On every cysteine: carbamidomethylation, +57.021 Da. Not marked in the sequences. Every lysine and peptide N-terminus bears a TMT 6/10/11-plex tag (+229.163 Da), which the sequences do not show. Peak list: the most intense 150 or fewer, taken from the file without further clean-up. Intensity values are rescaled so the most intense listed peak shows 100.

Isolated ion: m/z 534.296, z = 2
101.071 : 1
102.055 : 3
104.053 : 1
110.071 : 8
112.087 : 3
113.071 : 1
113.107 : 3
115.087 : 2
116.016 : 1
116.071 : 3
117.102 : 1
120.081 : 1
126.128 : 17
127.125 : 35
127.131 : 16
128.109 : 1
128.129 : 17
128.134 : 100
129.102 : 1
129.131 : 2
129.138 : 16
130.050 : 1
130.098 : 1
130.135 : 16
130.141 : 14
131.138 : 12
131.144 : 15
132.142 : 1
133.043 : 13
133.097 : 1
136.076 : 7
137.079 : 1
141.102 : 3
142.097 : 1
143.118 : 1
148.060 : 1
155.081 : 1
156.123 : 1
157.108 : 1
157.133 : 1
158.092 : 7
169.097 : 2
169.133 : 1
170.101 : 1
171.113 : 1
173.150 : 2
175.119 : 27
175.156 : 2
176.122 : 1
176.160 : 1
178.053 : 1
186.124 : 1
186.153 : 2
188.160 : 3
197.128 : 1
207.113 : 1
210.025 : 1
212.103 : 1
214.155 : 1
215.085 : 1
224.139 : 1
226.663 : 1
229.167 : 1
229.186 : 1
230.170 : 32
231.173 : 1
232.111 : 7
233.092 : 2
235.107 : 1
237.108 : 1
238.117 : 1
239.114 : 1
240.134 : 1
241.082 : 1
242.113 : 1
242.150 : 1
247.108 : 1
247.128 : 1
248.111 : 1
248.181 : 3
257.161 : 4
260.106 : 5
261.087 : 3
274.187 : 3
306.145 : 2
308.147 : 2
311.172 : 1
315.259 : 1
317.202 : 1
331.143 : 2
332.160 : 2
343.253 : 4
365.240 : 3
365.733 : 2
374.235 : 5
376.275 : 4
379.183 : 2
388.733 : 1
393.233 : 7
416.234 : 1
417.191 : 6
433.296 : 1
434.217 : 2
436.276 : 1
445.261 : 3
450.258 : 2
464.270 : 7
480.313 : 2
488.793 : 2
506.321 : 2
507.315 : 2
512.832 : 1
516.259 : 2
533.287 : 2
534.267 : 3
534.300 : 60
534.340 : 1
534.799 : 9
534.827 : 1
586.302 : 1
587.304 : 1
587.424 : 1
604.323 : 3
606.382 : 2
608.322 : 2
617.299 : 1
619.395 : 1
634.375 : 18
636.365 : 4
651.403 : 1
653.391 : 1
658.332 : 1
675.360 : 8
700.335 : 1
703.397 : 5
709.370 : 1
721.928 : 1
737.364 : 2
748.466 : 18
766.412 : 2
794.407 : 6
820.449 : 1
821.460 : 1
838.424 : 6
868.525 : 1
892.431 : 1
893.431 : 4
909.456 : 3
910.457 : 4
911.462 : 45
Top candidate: YAAVCVR (fairly high, 90%)
Modifications: only the fixed ones; Formula: C44[13C]4H79N12[15N]O12S; Theoretical neutral mass: 1066.5796 Da; Matched intensity: 68%; Protein: Transport and Golgi organization protein 2 homolog (TANGO2, Q6ICL3); Position in protein: 224-230; Species: Homo sapiens; Residues whose order the peaks leave open: A3-V4
Explained peaks: Imm-R-17 = 112.087, tag reporter = 126.128, tag reporter = 127.125, tag reporter = 127.131, tag reporter = 128.129, tag reporter = 128.134, tag reporter = 129.131, tag reporter = 129.138, tag reporter = 130.135, tag reporter = 130.141, tag reporter = 131.138, tag reporter = 131.144, tag reporter iso1 = 132.142, Imm-C(cam) = 133.043, Imm-Y = 136.076, Imm-Y iso1 = 137.079, y1-18 = 157.108, y1-17 = 158.092, y1 = 175.119, y1 iso1 = 176.122, whole tag = 230.170, whole tag iso1 = 231.173, AAV internal = 242.150, y2-17 = 257.161, y2 = 274.187, AVC internal = 331.143, a1 = 365.240, b1 = 393.233, y3-17 = 417.191, y3 = 434.217, a2 = 436.276, b2 = 464.270, a3 = 507.315, y4-17 = 516.259, parent^2 = 534.300, parent^2 iso1 = 534.799, y5 = 604.323, a4 = 606.382, b4 = 634.375, y6-17 = 658.332, y6 = 675.360, a5 = 766.412, b5 = 794.407

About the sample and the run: The sample derives from Homo sapiens. Sample details: material: esophageal biopsy; multiplexed: Barrett's esophagus, paired adjacent normal and non-Barrett's control biopsies. Proteolytic enzyme: trypsin. The measurements were made on Q Exactive HF-X. Charge deconvolution was applied to those fragments whose charge was readable.